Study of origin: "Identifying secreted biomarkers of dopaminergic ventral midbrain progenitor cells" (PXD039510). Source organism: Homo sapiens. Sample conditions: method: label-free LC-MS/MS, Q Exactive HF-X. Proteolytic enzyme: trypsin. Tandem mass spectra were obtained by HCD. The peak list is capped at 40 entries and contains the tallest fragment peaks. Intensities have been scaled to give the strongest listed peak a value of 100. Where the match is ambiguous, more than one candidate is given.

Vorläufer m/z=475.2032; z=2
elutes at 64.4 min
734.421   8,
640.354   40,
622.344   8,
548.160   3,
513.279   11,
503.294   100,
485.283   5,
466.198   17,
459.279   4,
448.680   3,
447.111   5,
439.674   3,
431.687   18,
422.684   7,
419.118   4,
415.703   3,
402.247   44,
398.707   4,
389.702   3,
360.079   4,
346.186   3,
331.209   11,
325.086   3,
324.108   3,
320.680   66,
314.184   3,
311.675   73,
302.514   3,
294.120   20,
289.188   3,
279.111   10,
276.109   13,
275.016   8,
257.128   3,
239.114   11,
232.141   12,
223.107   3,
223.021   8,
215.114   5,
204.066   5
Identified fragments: 232.141 -> y2, 331.209 -> y3, 402.247 -> y4, 503.294 -> y5, 640.354 -> y6, 320.680 -> y6 2+, 431.687 -> y7 2+, 447.111 -> b3, 548.160 -> b4, 215.114 -> y2-NH3, 314.184 -> y3-NH3, 485.283 -> y5-H2O, 622.344 -> y6-H2O, 311.675 -> y6-H2O 2+, 422.684 -> y7-H2O 2+, 419.118 -> a3, 466.198 -> parent-H2O 2+, 239.114 -> internal-HT, 360.079 -> internal-C[+119.0041]H
Top candidate: SC[+119.0041]HTAVGR [probable]
Theoretical neutral mass: 948.3906 Da | Mass error: +1.3 ppm | From protein: Serotransferrin (TF, P02787) | Location: 468-475 | Protein's organism: Homo sapiens | Measured neutral mass: 948.392 Da